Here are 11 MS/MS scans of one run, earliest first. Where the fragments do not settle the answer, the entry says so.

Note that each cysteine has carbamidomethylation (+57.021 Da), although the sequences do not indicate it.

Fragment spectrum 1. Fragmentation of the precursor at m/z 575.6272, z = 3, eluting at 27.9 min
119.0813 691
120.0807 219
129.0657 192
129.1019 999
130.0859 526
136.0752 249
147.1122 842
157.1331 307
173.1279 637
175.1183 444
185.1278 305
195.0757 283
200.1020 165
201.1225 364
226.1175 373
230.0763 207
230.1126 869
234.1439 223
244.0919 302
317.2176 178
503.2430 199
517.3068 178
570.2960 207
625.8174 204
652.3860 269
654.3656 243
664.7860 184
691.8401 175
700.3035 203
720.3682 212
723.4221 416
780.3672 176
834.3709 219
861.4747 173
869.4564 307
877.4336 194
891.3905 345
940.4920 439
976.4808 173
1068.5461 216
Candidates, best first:
* TQLDQAQANTHTLQR (confidence 0.99)
Theoretical neutral mass: 1723.8602 Da
Mass error: -0.2 ppm
Share of listed intensity explained: 25%
Backbone bonds with an ion: 9 of 14
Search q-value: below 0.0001
Order not shown by the fragments: T1-Q2, D4-Q5, N9-T10, T12-Q14
Peaks accounted for:
b2 230.11
y1 175.12
y8 940.49
y7 869.46
y5 654.37
y9 1068.55
y10(2+) 570.30
y11-NH3(2+) 625.82
y4 517.31
y12(2+) 691.84

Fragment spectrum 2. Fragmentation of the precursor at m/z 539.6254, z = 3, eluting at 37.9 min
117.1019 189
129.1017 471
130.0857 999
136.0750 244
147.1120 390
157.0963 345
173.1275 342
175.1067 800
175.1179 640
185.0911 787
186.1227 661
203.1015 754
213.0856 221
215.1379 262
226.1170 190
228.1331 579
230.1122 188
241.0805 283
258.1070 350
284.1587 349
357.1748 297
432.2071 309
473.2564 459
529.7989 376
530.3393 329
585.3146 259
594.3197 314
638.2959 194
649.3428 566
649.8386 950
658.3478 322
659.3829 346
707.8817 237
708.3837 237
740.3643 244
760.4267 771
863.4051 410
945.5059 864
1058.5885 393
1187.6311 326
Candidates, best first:
* TTVQELGQTENLKR (confidence 0.99)
Theoretical neutral mass: 1615.8529 Da
Mass error: +0.9 ppm
Share of listed intensity explained: 67%
Backbone bonds with an ion: 9 of 13
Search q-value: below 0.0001
Order not shown by the fragments: G7-Q8, N11-K13
Peaks accounted for:
y11-NH3(2+) 649.84
y8 945.51
a2 175.11
b2-H2O 185.09
y6 760.43
b2 203.10
y1 175.12
internal VQ 228.13
y11-H2O(2+) 649.34
y8(2+) 473.26
y9 1058.59
y9(2+) 529.80
internal QE 258.11
b3-H2O 284.16
y5 659.38
y4 530.34
y10 1187.63
y11(2+) 658.35
y10(2+) 594.32
internal VQE 357.17
y10-H2O(2+) 585.31
y12(2+) 707.88
y12(2+) 13C 708.38
internal QT 230.11

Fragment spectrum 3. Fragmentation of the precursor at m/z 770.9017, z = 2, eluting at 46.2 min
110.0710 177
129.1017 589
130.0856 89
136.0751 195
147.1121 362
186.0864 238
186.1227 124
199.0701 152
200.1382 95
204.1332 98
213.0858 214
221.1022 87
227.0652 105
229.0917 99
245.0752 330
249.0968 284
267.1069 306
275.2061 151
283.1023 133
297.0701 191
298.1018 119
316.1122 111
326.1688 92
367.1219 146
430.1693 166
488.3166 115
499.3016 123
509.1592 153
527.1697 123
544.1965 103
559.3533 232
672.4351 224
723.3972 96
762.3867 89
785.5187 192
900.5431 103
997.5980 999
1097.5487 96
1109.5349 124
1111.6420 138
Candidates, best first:
* EDANNPDILANVKK (confidence 0.99)
Theoretical neutral mass: 1539.7893 Da
Mass error: -0.3 ppm
Share of listed intensity explained: 65%
Backbone bonds with an ion: 11 of 13
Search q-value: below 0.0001
Order not shown by the fragments: E1-D2, N11-V12
Peaks accounted for:
y9 997.60
y1-H2O 129.10
y1 147.11
b2 245.08
internal AN 186.09
y5 559.35
y6 672.44
internal PD 213.09
y7 785.52
y2 275.21
y10 1111.64
y9(2+) 499.30
b5-NH3 527.17
b3-H2O 298.10
y4 488.32
b3 316.11
b2-H2O 227.07
b5 544.20
y8 900.54
internal NN 229.09
internal PDI 326.17
precursor-NH3(2+) 762.39
y1-NH3 130.09

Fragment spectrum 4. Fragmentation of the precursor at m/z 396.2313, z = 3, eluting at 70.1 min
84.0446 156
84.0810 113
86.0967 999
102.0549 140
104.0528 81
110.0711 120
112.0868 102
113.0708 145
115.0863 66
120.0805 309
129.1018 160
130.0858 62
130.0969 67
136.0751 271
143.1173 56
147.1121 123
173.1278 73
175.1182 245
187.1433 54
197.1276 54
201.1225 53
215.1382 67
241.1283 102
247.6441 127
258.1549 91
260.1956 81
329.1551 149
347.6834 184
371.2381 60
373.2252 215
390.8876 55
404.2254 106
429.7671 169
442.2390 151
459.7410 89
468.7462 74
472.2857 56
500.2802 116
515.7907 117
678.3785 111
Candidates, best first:
* RGDLPFLGRR (confidence 0.90)
Theoretical neutral mass: 1185.6731 Da
Mass error: -0.8 ppm
Share of listed intensity explained: 44%
Backbone bonds with an ion: 4 of 9
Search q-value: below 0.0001
Order not shown by the fragments: G2-D3, P5-R9
Peaks accounted for:
L/I immonium 86.10
F immonium 120.08
y1 175.12
y6(2+) 373.23
y7(2+) 429.77
b4 442.24
b3 329.16
y9(2+) 515.79
R-NH3 immonium 112.09

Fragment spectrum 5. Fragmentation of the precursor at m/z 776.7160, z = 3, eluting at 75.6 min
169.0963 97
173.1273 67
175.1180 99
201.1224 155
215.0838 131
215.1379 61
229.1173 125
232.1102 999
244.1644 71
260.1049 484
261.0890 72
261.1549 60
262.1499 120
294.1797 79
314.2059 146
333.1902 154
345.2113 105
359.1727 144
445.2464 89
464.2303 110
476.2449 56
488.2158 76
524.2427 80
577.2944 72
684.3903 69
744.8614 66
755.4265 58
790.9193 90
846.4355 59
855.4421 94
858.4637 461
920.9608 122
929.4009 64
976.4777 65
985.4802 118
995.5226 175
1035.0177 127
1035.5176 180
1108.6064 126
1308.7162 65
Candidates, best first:
* CVVEMEGSQTVLHPAITNTNK (confidence 0.99)
Theoretical neutral mass: 2327.1250 Da
Mass error: +0.5 ppm
Share of listed intensity explained: 77%
Backbone bonds with an ion: 12 of 20
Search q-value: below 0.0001
Order not shown by the fragments: C1-V2, G7-Q9, T10-V11, P14-I16, N18-T19, N20-K21
Peaks accounted for:
a2 232.11
b2 260.10
y8 858.46
y19(2+) 13C 1035.52
y9 995.52
internal TV 201.12
internal TVL 314.21
b3 359.17
y19(2+) 1035.02
y10 1108.61
internal VE 229.12
y17(2+) 920.96
y18(2+) 985.48
internal PA 169.10
y16(2+) 855.44
y15(2+) 790.92
b4 488.22
internal EM 261.09
y5 577.29
internal TV-CO 173.13
y18-H2O(2+) 976.48
y12 1308.72
internal IT 215.14
y2 261.15
y16-H2O(2+) 846.44
y4 476.24

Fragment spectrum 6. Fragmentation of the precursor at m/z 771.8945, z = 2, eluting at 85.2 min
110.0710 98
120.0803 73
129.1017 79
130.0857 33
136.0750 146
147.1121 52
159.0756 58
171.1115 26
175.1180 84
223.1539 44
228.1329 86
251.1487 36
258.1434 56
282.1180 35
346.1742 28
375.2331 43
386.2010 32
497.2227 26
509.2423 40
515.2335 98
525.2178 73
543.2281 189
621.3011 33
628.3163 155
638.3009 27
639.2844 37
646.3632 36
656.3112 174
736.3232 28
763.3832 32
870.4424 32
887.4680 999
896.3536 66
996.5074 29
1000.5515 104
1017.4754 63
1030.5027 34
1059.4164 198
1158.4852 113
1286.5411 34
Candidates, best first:
* FNGSHIPGSPFQVR (confidence 0.90)
Theoretical neutral mass: 1541.7739 Da
Mass error: +0.3 ppm
Share of listed intensity explained: 66%
Backbone bonds with an ion: 4 of 13
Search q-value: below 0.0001
Order not shown by the fragments: F1-H5, P7-S9, P10-V13
Peaks accounted for:
y8 887.47
b5 543.23
b6 656.31
a6 628.32
y9 1000.55
a5 515.23
H immonium 110.07
internal QV 228.13
y1 175.12
b5-H2O 525.22
F immonium 120.08
internal HI-CO 223.15
b6-NH3 639.28
internal HI 251.15
y5 646.36
internal GSH 282.12
y8-NH3 870.44
precursor-NH3(2+) 763.38
b6-H2O 638.30
Likely also present: SAVQVYCDMDSLR (2+), giving b2 159.08, b3 258.14, y3 375.23, b4 386.20, y5 621.30, y6 736.32, y7 896.35, y8 1059.42, y9 1158.49, y10 1286.54

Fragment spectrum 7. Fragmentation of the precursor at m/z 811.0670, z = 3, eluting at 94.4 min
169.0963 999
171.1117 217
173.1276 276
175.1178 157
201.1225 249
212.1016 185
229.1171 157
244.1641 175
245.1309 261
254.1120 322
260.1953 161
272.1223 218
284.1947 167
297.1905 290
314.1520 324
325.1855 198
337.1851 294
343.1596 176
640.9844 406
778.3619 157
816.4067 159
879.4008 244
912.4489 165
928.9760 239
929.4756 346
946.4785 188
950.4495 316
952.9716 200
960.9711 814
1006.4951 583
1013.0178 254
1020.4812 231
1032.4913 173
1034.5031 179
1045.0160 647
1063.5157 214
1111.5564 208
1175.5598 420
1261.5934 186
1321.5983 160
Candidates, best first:
* SSPAPAPAGLYEQVAEQGEM[Oxidation]VRK (confidence 0.60)
* another sequence or form (confidence 0.40)
Peaks accounted for:
y17(2+) 960.97
y19(2+) 1045.02
y17-CH4SO(2+) 13C 929.48
b3-H2O 254.11
internal PAPA 337.19
y19-CH4SO(2+) 1013.02
y17-CH4SO(2+) 928.98
b3 272.12
y9 1063.52
b4 343.16
y16(2+) 912.45

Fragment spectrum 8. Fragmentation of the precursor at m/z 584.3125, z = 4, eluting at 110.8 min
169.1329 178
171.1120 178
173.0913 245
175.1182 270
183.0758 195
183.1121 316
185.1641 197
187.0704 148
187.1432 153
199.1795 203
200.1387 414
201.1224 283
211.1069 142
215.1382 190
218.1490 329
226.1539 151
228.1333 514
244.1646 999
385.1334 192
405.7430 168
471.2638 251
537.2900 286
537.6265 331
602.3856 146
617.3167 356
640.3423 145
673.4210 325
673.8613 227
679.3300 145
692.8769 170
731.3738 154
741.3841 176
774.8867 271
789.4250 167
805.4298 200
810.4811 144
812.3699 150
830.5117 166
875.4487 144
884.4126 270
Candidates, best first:
* INLNGVHTSSGVVDMHAVTALAK (confidence 0.90)
Theoretical neutral mass: 2333.2162 Da
Mass error: +2.0 ppm
Share of listed intensity explained: 30%
Backbone bonds with an ion: 6 of 22
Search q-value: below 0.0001
Order not shown by the fragments: I1-N2, L3-D14, V18-L21, A22-K23
Peaks accounted for:
b2 228.13
a2 200.14
y2 218.15
y7 673.42
y2-NH3 201.12
y9(2+) 471.26
y8(2+) 405.74
b7-NH3 731.37
y6 602.39
y8 810.48
b2-NH3 211.11

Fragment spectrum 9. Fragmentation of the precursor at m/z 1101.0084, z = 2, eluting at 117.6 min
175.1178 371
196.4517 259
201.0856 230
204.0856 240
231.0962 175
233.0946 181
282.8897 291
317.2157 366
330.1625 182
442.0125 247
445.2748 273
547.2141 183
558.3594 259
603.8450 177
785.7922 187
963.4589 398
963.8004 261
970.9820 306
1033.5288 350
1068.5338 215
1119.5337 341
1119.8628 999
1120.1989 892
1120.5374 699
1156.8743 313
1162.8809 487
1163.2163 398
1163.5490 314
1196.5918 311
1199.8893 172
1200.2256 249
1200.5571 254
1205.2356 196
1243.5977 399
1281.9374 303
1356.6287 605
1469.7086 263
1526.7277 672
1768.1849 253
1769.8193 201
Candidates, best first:
* MTEANQGLCYTNEMLQAVK (confidence 0.99)
Theoretical neutral mass: 2199.9963 Da
Mass error: +2.7 ppm
Share of listed intensity explained: 26%
Backbone bonds with an ion: 10 of 18
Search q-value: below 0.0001
Order not shown by the fragments: M1-T2, E3-N5, T11-M14, A17-K19
Peaks accounted for:
y13 1526.73
y11 1356.63
y3 317.22
y9 1033.53
y10 1196.59
y4 445.27
y12 1469.71
y5 558.36
b5 547.21
b2 233.09

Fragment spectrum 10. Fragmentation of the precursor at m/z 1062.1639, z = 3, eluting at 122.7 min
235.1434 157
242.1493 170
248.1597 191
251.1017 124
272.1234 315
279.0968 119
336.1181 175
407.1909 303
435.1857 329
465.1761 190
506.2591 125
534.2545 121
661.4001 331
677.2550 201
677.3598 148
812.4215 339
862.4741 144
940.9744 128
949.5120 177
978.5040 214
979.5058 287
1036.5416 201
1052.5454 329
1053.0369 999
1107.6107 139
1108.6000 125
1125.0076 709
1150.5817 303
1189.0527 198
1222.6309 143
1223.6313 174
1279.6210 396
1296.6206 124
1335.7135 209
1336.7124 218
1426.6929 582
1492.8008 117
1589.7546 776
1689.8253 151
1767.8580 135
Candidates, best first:
* DYWETLKPASGRPMCPSMSTPDSWGVTK (confidence 0.60)
* another sequence or form (confidence 0.40)
Peaks accounted for:
y21(2+) 1125.01
b5-H2O 677.26
y22(2+) 1189.05
y2 248.16
b3 465.18
y6 677.36
a2 251.10
b2 279.10

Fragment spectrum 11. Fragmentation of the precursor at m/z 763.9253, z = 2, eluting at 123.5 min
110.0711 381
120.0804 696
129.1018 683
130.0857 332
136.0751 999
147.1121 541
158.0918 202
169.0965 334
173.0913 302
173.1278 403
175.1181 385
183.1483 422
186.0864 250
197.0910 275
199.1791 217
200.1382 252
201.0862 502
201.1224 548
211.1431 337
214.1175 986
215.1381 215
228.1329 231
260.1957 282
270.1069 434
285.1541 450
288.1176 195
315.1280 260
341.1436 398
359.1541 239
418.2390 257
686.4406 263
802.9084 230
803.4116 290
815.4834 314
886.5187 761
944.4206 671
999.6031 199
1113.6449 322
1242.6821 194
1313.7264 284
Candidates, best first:
* VNAENLAEAELLLK (confidence 0.99)
Theoretical neutral mass: 1525.8352 Da
Mass error: +0.6 ppm
Share of listed intensity explained: 40%
Backbone bonds with an ion: 9 of 13
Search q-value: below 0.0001
Order not shown by the fragments: V1-N2, A9-L12
Peaks accounted for:
b2 214.12
y8 886.52
y1-H2O 129.10
y1 147.11
b3 285.15
y1-NH3 130.09
y10 1113.64
y7 815.48
y12 1313.73
y2 260.20
b2-NH3 197.09
y6 686.44
internal NAE 315.13
y9 999.60
y11 1242.68

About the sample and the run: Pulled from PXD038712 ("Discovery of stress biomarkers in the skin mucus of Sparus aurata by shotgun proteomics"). Source species: Sparus aurata. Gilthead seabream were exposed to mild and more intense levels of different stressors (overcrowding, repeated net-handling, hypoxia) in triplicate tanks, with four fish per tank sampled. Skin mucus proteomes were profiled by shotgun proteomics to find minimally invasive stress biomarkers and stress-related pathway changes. Protease used: trypsin. Instrument for these spectra: Q Exactive.